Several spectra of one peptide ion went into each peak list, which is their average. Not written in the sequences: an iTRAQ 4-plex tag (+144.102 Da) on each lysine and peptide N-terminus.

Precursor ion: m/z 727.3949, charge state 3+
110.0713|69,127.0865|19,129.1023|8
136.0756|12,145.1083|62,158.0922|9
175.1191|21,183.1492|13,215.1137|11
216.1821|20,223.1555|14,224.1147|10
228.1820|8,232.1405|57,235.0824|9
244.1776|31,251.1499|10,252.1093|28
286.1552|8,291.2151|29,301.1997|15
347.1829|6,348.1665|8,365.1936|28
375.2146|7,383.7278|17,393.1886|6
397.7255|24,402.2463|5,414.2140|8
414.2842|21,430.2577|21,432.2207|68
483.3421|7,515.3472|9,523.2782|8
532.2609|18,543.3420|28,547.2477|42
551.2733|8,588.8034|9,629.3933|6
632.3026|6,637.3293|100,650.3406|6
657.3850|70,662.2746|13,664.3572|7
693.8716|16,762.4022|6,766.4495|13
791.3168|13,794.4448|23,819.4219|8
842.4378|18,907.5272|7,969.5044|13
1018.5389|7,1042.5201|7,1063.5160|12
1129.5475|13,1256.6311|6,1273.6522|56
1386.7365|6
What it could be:
1. VWLNHLPIKEDDAEGR (very strong, 99%)
PTMs: only the fixed ones | Calculated mass: 2179.1629 Da | Intensity explained: 80% | Residues whose order the peaks leave open: A13-E14
Interpreted peaks:
175.1191,y1
232.1405,y2
432.2207,y4
547.2477,y5
662.2746,y6
791.3168,y7
1063.5160,y8
532.2609,y8 2+
588.8034,y9 2+
1273.6522,y10
637.3293,y10 2+
1386.7365,y11
693.8716,y11 2+
762.4022,y12 2+
819.4219,y13 2+
244.1776,b1
430.2577,b2
543.3420,b3
657.3850,b4
794.4448,b5
397.7255,b5 2+
907.5272,b6
158.0922,y1-NH3
215.1137,y2-NH3
414.2140,y4-H2O
1256.6311,y10-NH3
216.1821,a1
515.3472,a3
629.3933,a4
766.4495,a5
223.1555,internal HL-CO
224.1147,internal NH-CO
251.1499,internal HL
252.1093,internal NH
365.1936,internal LNH
402.2463,internal KE
483.3421,internal PIK
551.2733,internal WLNH
632.3026,internal KEDD
842.4378,internal PIKEDD
110.0713,immonium H
145.1083,cleaved tag

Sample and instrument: Sample: Plasmodium falciparum. MS/MS fragmentation: HCD.